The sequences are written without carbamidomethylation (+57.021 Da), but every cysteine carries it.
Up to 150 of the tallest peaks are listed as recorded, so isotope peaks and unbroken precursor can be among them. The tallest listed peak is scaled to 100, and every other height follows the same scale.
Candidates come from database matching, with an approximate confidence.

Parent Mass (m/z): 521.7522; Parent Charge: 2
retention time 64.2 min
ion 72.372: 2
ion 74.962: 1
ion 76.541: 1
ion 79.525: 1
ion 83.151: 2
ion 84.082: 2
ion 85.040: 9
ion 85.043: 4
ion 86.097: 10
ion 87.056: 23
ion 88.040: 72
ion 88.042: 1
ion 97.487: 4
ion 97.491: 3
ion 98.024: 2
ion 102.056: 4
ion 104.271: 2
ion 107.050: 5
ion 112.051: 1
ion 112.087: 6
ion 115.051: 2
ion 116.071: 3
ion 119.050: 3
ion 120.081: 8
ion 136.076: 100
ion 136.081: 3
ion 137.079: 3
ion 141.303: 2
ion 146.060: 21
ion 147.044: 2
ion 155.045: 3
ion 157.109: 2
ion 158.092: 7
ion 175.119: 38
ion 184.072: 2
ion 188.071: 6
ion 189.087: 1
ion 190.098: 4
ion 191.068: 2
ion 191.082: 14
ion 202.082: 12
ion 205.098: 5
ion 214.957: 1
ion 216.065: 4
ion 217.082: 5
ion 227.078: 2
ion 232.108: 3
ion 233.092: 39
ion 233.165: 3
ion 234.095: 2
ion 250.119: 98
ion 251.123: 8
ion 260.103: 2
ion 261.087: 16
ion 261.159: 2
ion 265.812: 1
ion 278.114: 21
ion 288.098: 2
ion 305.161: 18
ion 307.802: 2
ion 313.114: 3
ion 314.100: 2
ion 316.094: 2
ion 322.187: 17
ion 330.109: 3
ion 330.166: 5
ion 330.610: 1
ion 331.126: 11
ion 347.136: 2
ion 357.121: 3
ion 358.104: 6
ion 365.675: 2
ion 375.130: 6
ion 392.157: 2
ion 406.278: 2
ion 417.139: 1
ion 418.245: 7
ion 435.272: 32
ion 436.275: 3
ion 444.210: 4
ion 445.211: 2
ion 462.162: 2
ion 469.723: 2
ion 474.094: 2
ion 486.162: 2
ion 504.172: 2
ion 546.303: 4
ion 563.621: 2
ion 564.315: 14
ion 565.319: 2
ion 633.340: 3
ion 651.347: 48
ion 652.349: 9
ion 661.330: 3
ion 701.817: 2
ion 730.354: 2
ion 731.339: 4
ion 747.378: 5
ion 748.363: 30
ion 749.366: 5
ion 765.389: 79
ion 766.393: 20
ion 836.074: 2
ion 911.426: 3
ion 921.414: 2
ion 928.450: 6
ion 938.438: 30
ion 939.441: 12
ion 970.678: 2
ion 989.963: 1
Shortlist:
1) NYNSELFR | 0.99
Mods: none | Precursor mass error: +1.8 ppm | Cleavages seen: 7 of 7 | Precursor neutral mass: 1041.490 Da | Residues the ladder does not order: none
Peak identities: Imm-L/I 86.097, a1 87.056, Imm-E 102.056, Imm-R-17 112.087, Imm-F 120.081, Imm-Y 136.076, Imm-Y 13C 137.079, y1-18 157.109, y1-17 158.092, y1 175.119, NS-18 internal 184.072, SE-28 internal 189.087, NS internal 202.082, SE internal 217.082, LF-28 internal 233.165, a2 250.119, a2 13C 251.123, b2-18 260.103, b2-17 261.087, LF internal 261.159, b2 278.114, y2-17 305.161, NSE-18 internal 313.114, y2 322.187, SEL internal 330.166, NSE internal 331.126, b3-17 375.130, b3 392.157, y3-17 418.245, y3 435.272, y3 13C 436.275, NSEL internal 444.210, NSEL internal 13C 445.211, b4-17 462.162, y4-18 546.303, y4 564.315, y4 13C 565.319, y5-18 633.340, y5 651.347, y5 13C 652.349, y6-18 747.378, y6-17 748.363, y6-17 13C 749.366, y6 765.389, y6 13C 766.393, y7-17 911.426, y7 928.450

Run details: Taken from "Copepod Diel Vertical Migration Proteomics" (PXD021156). Sample conditions: organism: Pleuromamma xiphias; material: whole body (single copepod); setting: open ocean, subtropical Atlantic, plankton tow. The proteins were cleaved with trypsin. The instrument in this experiment was Q Exactive; ions were fragmented by HCD.